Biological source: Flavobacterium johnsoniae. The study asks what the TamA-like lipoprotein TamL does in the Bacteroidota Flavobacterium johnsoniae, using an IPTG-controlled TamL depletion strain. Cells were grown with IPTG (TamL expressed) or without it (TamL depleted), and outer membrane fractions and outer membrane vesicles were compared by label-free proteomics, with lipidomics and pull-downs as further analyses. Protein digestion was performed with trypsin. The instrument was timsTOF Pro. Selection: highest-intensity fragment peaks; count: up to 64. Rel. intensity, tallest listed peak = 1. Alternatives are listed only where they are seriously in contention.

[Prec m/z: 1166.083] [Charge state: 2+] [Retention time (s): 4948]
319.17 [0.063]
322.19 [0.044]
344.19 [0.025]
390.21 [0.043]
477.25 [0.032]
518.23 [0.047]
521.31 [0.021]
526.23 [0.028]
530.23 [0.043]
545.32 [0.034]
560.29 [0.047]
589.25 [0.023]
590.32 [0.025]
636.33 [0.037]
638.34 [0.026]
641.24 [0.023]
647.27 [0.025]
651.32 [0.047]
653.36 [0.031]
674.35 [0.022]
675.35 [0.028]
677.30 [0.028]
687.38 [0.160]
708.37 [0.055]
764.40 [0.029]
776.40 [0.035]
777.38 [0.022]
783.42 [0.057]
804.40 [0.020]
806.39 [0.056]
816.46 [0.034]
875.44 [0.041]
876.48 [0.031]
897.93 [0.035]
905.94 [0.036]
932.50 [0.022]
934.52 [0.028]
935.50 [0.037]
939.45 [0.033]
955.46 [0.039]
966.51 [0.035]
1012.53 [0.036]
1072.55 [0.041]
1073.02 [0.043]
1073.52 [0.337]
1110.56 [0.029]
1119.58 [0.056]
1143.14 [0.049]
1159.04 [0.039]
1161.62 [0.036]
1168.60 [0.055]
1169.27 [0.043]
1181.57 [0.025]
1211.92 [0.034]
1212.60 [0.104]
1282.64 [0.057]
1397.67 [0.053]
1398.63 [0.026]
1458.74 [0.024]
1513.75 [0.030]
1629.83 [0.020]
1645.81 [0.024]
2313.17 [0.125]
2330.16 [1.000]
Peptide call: LFLFDQGIDYPFSTPLSASGR
Match confidence: confident
Modified residues: none; Protein match: PD-(D/E)XK nuclease superfamily protein (Fjoh_3587, A5FDX0); Residues: 182-202; Species: Flavobacterium johnsoniae; Order not fixed by the main ion series: L1-F4, G7-I8, P11-F12, S13-T14, S19-R21
Identified fragments: {"319.17": "y(3)", "390.21": "y(4)", "477.25": "y(5)", "590.32": "y(6)", "687.38": "y(7)", "875.44": "y(9)", "1119.58": "y(11)", "560.29": "y(11) 2+", "1282.64": "y(12)", "1397.67": "y(13)", "905.94": "y(17) 2+", "521.31": "b(4)", "636.33": "b(5)", "764.40": "b(6)", "1212.60": "b(10)", "804.40": "b(7)-NH3"}